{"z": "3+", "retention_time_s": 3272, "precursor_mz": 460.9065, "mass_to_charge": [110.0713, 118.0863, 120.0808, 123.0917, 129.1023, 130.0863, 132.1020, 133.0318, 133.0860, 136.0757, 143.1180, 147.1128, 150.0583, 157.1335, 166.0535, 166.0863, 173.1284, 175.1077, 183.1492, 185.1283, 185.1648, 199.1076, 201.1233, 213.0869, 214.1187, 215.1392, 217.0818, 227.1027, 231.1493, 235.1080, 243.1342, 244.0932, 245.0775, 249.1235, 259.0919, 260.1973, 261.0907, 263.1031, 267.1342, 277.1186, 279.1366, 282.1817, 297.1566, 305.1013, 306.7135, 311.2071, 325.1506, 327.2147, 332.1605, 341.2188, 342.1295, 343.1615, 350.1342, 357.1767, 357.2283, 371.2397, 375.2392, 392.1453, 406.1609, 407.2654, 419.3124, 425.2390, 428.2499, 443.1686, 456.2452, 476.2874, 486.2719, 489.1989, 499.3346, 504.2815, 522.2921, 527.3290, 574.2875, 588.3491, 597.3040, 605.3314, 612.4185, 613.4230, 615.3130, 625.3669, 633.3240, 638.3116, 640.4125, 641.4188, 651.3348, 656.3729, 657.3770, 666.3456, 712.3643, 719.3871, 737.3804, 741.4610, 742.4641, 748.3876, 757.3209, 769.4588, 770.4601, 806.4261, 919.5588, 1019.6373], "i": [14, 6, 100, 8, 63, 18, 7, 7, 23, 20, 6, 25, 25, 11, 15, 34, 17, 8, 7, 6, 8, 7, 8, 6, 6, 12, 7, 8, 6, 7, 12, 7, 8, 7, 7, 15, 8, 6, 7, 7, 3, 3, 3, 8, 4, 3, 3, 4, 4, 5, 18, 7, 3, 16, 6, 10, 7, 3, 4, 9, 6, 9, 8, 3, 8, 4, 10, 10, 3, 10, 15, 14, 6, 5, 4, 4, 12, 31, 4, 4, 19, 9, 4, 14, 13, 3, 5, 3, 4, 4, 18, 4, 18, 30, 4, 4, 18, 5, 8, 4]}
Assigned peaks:
  147.1128 y1 +K
  260.1973 y2 +L
  407.2654 y3 +F
  522.2921 y4 +D
  651.3348 y5 +E
  748.3876 y6 +P
  375.2392 b3 +KVF
  504.2815 b4 +E
  633.3240 b5 +E
  129.1023 y1-18
  130.0863 y1-17
  357.2283 b3-18
  486.2719 b4-18
  615.3130 b5-18
  712.3643 b6-18
  357.1767 b6-17(2+)
  476.2874 a4
  605.3314 a5
  342.1295 int. PED
  392.1453 int. EDF
  406.1609 int. FEE
  489.1989 int. PEDF
  120.0808 F immonium
Proposed peptide: KVFEEPEDFLK, 99%
Mods: none
Calculated mass: 1379.6973 Da
Mass error: +0.3 ppm
Explained intensity: 38%
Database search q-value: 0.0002
Protein: Forkhead box protein P3 (FOXP3, Q9BZS1)
Residues: 206-216
Taxon: Homo sapiens
Residues the ladder does not order: K1-F3

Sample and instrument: Source organism: Homo sapiens. Conditions of this sample: material: lung tumor tissue; clinical group: non-small cell lung carcinoma; extract: MHC class I immunoprecipitation (W6/32), eluted peptides. Data were acquired on peptides that had not been treated with a protease. Measured on orbitrap.